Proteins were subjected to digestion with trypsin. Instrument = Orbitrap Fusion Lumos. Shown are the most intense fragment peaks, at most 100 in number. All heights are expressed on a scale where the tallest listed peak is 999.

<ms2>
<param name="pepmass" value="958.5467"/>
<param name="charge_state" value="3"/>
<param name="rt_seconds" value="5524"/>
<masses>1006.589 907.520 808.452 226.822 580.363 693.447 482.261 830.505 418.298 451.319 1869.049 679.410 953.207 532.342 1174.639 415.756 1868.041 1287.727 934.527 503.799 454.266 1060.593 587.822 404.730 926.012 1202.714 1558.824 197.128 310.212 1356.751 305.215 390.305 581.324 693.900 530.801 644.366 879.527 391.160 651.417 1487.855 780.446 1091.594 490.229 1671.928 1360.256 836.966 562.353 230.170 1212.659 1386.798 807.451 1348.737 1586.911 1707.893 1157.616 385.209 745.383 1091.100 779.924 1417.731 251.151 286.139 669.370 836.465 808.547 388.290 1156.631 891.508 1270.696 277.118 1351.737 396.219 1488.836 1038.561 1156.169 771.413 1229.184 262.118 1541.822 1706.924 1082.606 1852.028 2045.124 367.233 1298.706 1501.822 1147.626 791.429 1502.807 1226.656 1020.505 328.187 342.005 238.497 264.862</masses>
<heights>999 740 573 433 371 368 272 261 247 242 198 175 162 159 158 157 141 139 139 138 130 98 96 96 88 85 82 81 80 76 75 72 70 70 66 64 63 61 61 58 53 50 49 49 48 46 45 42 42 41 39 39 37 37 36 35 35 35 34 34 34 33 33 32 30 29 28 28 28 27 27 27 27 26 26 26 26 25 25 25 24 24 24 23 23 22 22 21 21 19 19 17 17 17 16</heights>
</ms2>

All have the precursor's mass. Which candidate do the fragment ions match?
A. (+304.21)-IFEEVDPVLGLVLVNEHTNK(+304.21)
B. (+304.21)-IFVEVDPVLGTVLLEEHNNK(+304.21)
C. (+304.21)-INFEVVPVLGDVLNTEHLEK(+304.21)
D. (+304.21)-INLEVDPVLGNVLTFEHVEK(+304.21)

Best fit: C

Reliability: firm, 99%
Fragment assignments:
y1 451.319
y2 580.363
y3 693.447
y4 830.505
y4++ 415.756
y6 1060.593
y6++ 530.801
y7 1174.639
y7++ 587.822
y8 1287.727
y8++ 644.366
y9 1386.798
y9++ 693.900
y10 1501.822
y11++ 779.924
y12 1671.928
y12++ 836.465
y14 1868.041
y14++ 934.527
b1 418.298
b2 532.342
b3 679.410
b4 808.452
b5 907.520
b6 1006.589
b8 1202.714
b11 1487.855
b12 1586.911
b17++ 1091.100
y2-H2O 562.353
y7-H2O 1156.631
y7-NH3 1157.616
y8-NH3 1270.696
y11-NH3 1541.822
y11-NH3++ 771.413
y14-NH3++ 926.012
b4-NH3 791.429
a1 390.305
a3 651.417
a5 879.527
internal-VP 197.128
internal-HL 251.151
internal-NF 262.118
internal-FE 277.118
internal-LGD 286.139
internal-PVL 310.212
internal-EVV 328.187
internal-PVLG 367.233
internal-VLGD 385.209
internal-NFE 391.160
internal-PVLGD 482.261
internal-NFEV 490.229
tag ion 305.215
y12++ 13C 836.966
b17++ 13C 1091.594
y14 13C 1869.049